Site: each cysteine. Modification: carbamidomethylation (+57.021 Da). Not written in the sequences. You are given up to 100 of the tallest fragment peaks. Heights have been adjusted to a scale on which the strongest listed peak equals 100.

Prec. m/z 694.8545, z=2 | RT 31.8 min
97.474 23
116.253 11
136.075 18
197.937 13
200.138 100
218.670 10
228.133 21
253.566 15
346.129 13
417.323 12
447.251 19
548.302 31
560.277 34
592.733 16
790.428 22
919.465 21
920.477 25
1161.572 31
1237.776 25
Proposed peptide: NLNQEELTSNVK (confidence 0.90)
PTMs: none | Calculated monoisotopic mass: 1387.6943 Da | Mass error: +0.1 ppm | Intensity explained: 53% | Bonds covered: 5 of 11 | Protein match: 60S ribosomal protein L13 (GSPATT00005335001, A0BPW8) | Location: 101-112 | Precursor neutral mass: 1387.694 Da
Identified fragments:
y4: 447.251
y5: 548.302
y7: 790.428
y8: 919.465
y10: 1161.572
b2: 228.133
a2: 200.138

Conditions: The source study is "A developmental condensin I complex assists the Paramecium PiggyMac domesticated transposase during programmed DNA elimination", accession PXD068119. The sample comes from Paramecium tetraurelia. The proteins were cleaved with trypsin. Mass spectrometer used: timsTOF Pro 2.